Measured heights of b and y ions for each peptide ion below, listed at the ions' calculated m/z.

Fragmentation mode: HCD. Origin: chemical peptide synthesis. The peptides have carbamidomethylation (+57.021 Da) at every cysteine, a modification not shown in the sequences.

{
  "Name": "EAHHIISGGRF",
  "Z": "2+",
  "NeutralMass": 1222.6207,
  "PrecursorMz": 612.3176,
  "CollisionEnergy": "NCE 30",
  "MZ": [166.09,338.15,436.23,443.75,475.20,512.28,523.26,529.78,547.80,588.29,636.35,701.37,749.43,886.49],
  "intensity": [0.030,0.700,0.110,0.530,0.360,0.980,0.470,0.190,0.160,0.290,0.970,0.090,1.000,0.910],
  "label": ["y1","b3","y4","y8 2+","b4","y9 2+","y5","b10 2+","y10 2+","b5","y6","b6","y7","y8"]
}

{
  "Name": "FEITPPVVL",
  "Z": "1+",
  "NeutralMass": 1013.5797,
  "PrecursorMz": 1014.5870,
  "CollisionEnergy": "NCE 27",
  "MZ": [277.12,390.20,427.29,491.25,524.34,588.30,625.39,784.42,883.49],
  "intensity": [0.030,0.010,0.030,0.020,1.000,0.020,0.060,0.050,0.060],
  "label": ["b2","b3","y4","b4","y5","b5","y6","b7","b8"]
}

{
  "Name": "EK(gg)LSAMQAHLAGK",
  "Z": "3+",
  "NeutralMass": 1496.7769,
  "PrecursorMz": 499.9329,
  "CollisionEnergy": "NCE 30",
  "MZ": [147.11,204.13,243.14,263.16,275.17,298.68,362.71,372.19,387.69,388.26,428.23,451.72,463.75,485.27,507.26,525.31,555.77,563.81,572.30,596.35,643.34,647.83,676.34,684.87,724.41,774.38,855.45,926.49,1013.52,1126.60],
  "intensity": [0.170,0.300,0.030,0.210,0.340,0.120,0.100,0.170,0.010,0.380,0.440,0.020,0.390,0.110,1.000,0.500,0.050,0.820,0.020,0.780,0.140,0.060,0.060,0.040,0.510,0.050,0.250,0.150,0.130,0.020],
  "label": ["y1","y2","b3 2+","y5 2+","y3","y6 2+","y7 2+","b2","b6 2+","y4","y8 2+","b7 2+","y9 2+","b3","y10 2+","y5","b9 2+","y11 2+","b4","y6","b5","b11 2+","b12 2+","y12 2+","y7","b6","y8","y9","y10","y11"]
}

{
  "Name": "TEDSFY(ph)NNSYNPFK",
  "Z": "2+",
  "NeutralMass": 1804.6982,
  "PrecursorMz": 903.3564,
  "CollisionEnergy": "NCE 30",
  "MZ": [147.11,231.10,294.18,346.12,391.23,433.16,505.28,668.34,755.37,869.42,983.46,1226.49,1373.56,1460.59,1575.62],
  "intensity": [0.260,0.490,0.110,0.280,1.000,0.070,0.380,0.120,0.360,0.090,0.480,0.560,0.110,0.250,0.130],
  "label": ["y1","b2","y2","b3","y3","b4","y4","y5","y6","y7","y8","y9","y10","y11","y12"]
}

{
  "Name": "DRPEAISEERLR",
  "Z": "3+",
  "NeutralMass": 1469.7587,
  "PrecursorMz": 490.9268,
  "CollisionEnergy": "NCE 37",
  "MZ": [175.12,222.66,249.62,272.14,285.14,287.18,288.20,351.70,369.19,395.21,444.30,451.76,487.27,498.23,551.80,569.27,573.35,592.29,600.32,682.35,702.39,769.38,789.42,898.43,902.51,973.54,1027.47,1102.59],
  "intensity": [0.330,0.160,0.010,0.210,0.010,0.730,0.130,0.030,0.020,0.060,0.050,0.070,0.380,0.410,0.310,0.660,0.050,0.120,1.000,0.120,0.040,0.050,0.110,0.100,0.020,0.020,0.020,0.020],
  "label": ["y1","y3 2+","b4 2+","b2","b5 2+","y4 2+","y2","y5 2+","b3","y6 2+","y3","y7 2+","y8 2+","b4","y9 2+","b5","y4","b10 2+","y10 2+","b6","y5","b7","y6","b8","y7","y8","b9","y9"]
}

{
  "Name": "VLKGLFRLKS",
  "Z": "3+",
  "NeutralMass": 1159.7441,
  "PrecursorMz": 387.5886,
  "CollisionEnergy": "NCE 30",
  "MZ": [106.05,213.16,234.14,347.23,382.24,410.76,474.80,503.33,528.36,531.35,650.40,658.43,763.48,820.50,948.60],
  "intensity": [0.160,0.100,0.050,0.010,0.020,0.190,0.920,0.060,0.010,0.230,0.230,0.040,0.110,1.000,0.020],
  "label": ["y1","b2","y2","y3","y6 2+","y7 2+","y8 2+","y4","b9 2+","y9 2+","y5","b6","y6","y7","y8"]
}

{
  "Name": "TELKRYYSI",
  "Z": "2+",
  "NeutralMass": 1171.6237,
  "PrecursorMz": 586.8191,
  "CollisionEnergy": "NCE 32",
  "MZ": [132.10,219.13,231.10,344.18,396.22,415.23,471.77,472.28,477.76,521.27,536.30,628.38,701.36,791.44,829.46,942.54,954.50,1041.54,1071.58],
  "intensity": [0.150,0.320,0.870,0.040,0.020,0.120,0.540,0.250,0.090,0.130,0.130,0.100,0.330,0.100,0.720,1.000,0.200,0.050,0.100],
  "label": ["y1","y2","b2","b3","b6 2+","y6 2+","y7 2+","b4","b7 2+","b8 2+","y8 2+","b5","y5","b6","y6","y7","b7","b8","y8"]
}